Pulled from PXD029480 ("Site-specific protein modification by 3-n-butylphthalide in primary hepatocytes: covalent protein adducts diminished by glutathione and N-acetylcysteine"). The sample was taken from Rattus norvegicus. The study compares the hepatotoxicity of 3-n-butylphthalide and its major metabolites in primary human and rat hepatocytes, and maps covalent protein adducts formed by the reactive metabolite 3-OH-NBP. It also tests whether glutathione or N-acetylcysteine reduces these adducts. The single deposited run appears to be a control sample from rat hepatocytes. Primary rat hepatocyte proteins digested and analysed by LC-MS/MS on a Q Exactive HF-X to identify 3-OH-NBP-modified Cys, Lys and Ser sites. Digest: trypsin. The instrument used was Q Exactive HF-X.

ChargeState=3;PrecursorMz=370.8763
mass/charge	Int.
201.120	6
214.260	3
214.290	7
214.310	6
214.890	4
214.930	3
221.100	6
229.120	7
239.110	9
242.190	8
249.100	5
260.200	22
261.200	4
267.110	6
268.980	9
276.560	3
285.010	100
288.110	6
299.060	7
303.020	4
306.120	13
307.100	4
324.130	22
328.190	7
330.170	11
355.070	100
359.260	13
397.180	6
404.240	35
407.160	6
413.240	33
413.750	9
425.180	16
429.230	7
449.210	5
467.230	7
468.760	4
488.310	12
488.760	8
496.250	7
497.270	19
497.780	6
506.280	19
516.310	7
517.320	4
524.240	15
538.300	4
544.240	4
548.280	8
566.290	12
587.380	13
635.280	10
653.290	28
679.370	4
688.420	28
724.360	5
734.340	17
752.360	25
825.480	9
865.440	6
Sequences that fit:
1) VGEHTVEVLK (almost certain)
Calculated mass: 1109.6081 Da; Precursor error: -0.9 ppm; Matched intensity: 41%; From protein: Alpha-methylacyl-CoA racemase (Amacr, P70473); Protein positions: 346-355; Species: Rattus norvegicus; Observed mass: 1109.607 Da; Specificity: one end was not made by the enzyme
Labelled peaks:
mz,ion
404.240,y7-H2O++
413.240,y7++
688.420,y6
752.360,b7
260.200,y2
324.130,GEH internal
497.270,y9-H2O++
506.280,y9++
734.340,b7-H2O
425.180,GEHT internal
524.240,b5
306.120,GEH-H2O internal
587.380,y5
359.260,y3
488.310,y4
825.480,y7
496.250,a5
724.360,a7
468.760,y8-H2O++